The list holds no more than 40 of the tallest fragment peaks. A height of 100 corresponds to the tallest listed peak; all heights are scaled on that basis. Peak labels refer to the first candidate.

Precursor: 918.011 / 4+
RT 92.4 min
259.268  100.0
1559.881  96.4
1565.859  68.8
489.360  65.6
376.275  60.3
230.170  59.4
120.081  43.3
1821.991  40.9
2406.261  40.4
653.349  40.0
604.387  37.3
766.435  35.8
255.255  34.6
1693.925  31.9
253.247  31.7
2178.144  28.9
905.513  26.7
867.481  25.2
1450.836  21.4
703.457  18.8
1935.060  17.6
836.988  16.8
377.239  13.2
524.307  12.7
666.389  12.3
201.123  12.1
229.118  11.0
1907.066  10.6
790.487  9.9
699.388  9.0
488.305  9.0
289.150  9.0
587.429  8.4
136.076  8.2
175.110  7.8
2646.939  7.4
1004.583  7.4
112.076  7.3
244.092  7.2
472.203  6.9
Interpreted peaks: 376.275: y1+ +K[+229.1629], 489.360: y2+ +L, 604.387: y3+ +D, 703.457: y4+ +V, 790.487: y5+ +S, 377.239: b1+ +[+229.1629]-F, 524.307: b2+ +F, 653.349: b3+ +E, 766.435: b4+ +L, 867.481: b5+ +T, 1450.836: b8+ +PEK[+229.1629], 1565.859: b9+ +N[+0.9840], 1693.925: b10+ +Q, 1821.991: b11+ +Q, 1935.060: b12+ +L, 2178.144: b14+ +QD, 2406.261: b16+ +LD, 1907.066: a12+, 201.123: internal DL-CO, 229.118: internal DL, 244.092: internal N[+0.9840]Q, 472.203: internal QDLD, 699.388: internal PEK[+229.1629]N[+0.9840], 120.081: Imm-F, 230.170: intact tag
Possible identities:
- [+229.1629]-FFELTPEK[+229.1629]N[+0.9840]QQLQDLDLFVNSVDLK[+229.1629] (0.40)
- [+229.1629]-FFEITPEK[+229.1629]N[+0.9840]QQLQDLDIFVNSVDIK[+229.1629] (0.40)
- [+229.1629]-FFELTPEK[+229.1629]NQQLQDLDLFVN[+0.9840]SVDLK[+229.1629] (0.10)
Observed mass: 3668.015 Da

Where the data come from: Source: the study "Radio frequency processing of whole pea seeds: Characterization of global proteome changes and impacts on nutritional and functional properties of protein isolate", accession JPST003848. The sample was prepared from Lathyrus oleraceus subsp. oleraceus. Sample conditions: material: seed protein isolate. The protease here was trypsin. Data acquired on Q Exactive.